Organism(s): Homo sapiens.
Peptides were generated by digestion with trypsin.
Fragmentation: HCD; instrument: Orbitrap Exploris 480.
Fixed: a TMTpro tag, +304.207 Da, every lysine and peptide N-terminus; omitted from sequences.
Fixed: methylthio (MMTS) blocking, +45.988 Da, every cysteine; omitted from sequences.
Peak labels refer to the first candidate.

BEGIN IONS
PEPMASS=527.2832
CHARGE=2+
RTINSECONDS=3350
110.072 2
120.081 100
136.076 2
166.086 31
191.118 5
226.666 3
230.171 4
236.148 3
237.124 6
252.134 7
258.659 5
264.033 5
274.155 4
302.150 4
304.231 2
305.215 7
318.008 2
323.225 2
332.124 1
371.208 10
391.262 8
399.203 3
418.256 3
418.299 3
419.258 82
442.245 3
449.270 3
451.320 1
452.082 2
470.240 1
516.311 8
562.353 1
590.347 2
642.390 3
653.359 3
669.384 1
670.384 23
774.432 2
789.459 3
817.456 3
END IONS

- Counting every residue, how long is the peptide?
  7 residues in total.

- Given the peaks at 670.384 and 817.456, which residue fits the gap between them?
  For a gap of 147.072, the match is phenylalanine (F), with residue mass 147.068.

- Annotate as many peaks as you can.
  166.086 (y1); 237.124 (y2); 419.258 (b1); 516.311 (b2); 670.384 (b4); 817.456 (b5); 653.359 (b4-NH3); 391.262 (a1); 642.390 (a4); 789.459 (a5); 252.134 (int(PPG)); 302.150 (int(PGF)); 399.203 (int(PPGF)); 470.240 (int(PPGFA)); 120.081 (immonium F); 305.215 (tag ion)

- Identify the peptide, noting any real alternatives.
  NPPGFAF
Reliability: high, 98%

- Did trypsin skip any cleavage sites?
  Missed cleavages: none.

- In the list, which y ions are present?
  y1 and y2.

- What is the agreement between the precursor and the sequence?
  Referenced to the computed m/z of 527.2881, the error is -9.2 ppm.